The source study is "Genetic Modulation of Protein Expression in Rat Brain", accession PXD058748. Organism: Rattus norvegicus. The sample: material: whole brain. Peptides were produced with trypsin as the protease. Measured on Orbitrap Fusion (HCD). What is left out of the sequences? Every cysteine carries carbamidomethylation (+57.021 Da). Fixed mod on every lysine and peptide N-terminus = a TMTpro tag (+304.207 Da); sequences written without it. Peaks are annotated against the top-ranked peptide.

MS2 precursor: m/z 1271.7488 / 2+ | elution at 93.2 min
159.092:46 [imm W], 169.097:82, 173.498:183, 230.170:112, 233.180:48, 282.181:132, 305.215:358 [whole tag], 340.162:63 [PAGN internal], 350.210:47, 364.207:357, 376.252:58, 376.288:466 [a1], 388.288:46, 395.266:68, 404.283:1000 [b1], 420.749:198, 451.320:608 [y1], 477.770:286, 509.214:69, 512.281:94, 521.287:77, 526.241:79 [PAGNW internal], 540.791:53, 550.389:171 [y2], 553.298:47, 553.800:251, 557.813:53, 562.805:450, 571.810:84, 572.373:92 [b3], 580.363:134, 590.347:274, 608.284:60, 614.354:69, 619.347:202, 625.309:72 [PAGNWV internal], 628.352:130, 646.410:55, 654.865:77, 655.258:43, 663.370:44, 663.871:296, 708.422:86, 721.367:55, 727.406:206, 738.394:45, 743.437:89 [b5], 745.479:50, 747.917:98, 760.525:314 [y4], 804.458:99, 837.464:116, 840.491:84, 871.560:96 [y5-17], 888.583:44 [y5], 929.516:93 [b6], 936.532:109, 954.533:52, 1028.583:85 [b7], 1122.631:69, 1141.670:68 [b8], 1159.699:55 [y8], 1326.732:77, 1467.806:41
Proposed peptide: VPAGNWVLIEGVDQPIVK
Confidence: secure
Could also be: n/a
PTMs: only the fixed ones
Calculated mass: 2541.4816 Da
Precursor mass error: +0.6 ppm
Share of listed intensity explained: 41%
Bonds covered: 11 of 17
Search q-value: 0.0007
Residues the ladder does not order: P2-A3, G4-N5, I9-E10, G11-D13, P15-I16